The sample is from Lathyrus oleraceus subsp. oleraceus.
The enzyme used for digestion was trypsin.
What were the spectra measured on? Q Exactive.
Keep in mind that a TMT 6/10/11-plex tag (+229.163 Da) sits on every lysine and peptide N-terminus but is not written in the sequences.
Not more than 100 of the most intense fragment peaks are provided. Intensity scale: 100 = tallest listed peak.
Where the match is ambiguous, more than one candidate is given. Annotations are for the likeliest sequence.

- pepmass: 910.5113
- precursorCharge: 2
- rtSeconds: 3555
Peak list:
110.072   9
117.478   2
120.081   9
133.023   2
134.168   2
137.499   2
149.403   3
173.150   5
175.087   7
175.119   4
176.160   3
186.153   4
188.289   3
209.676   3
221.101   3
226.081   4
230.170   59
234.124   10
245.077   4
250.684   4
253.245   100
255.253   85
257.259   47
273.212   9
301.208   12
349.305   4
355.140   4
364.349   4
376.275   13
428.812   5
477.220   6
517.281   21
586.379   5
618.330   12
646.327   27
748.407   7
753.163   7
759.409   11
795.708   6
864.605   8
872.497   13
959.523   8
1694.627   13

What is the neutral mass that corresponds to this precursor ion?
That works out to 1819.008 Da: (m/z − 1.00728) × 2.

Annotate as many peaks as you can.
m/z 376.28: y1
m/z 748.41: y4
m/z 301.21: b1
m/z 517.28: b3
m/z 646.33: b4
m/z 759.41: b5
m/z 872.50: b6
m/z 959.52: b7
m/z 273.21: a1
m/z 618.33: a4
m/z 230.17: intact tag

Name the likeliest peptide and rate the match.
{"ATDEILSIEENK": 0.99}

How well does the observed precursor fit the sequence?
The expected m/z is 910.5063, making the error +5.5 ppm.

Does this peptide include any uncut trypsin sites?
There are none.

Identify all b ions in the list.
b1, b3, b4, b5, b6 and b7.